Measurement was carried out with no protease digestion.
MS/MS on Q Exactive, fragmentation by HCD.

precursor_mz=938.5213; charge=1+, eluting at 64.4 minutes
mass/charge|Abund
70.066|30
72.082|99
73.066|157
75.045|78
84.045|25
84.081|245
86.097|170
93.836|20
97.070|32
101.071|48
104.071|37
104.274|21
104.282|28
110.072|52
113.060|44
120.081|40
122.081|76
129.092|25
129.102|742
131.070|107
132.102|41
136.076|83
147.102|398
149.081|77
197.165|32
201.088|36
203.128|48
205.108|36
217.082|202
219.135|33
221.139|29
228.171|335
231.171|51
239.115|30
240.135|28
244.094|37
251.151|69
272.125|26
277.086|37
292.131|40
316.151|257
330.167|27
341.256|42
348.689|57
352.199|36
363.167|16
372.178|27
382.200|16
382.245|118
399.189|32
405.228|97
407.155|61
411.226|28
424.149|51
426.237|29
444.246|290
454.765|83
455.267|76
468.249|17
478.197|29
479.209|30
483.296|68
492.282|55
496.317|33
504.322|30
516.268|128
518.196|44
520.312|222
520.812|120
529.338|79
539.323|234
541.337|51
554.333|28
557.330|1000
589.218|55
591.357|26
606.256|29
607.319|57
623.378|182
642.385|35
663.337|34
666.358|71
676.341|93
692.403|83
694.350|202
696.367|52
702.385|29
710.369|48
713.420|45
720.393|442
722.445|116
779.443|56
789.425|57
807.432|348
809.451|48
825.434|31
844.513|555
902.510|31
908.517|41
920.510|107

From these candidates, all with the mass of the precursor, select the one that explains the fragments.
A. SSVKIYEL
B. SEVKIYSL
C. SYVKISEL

Best fit: B
Count of matched b and y ions: 2 for A, 11 for B and 3 for C.

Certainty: high
Annotated peaks:
m/z 72.082: imm V
m/z 84.045: imm E-H2O
m/z 84.081: imm K-NH3
m/z 86.097: imm L/I
m/z 132.102: y1+
m/z 136.076: imm Y
m/z 217.082: b2+
m/z 219.135: y2+
m/z 316.151: b3+
m/z 341.256: int. VKI
m/z 382.200: y3+
m/z 426.237: b4-H2O+
m/z 444.246: b4+
m/z 492.282: int. KIYS
m/z 504.322: int. VKIY
m/z 529.338: a5+
m/z 539.323: b5-H2O+
m/z 557.330: b5+
m/z 623.378: y5+
m/z 692.403: a6+
m/z 702.385: b6-H2O+
m/z 720.393: b6+
m/z 722.445: y6+
m/z 789.425: b7-H2O+
m/z 807.432: b7+
m/z 920.510: parent-H2O+
Apparently also in the isolation window: AEALATHIL, charge 1, m/z 938.53; its peaks: b2+ 201.088, b3+ 272.125, y3+ 382.245, y4+ 483.296, y5+ 554.333, b7+ 694.350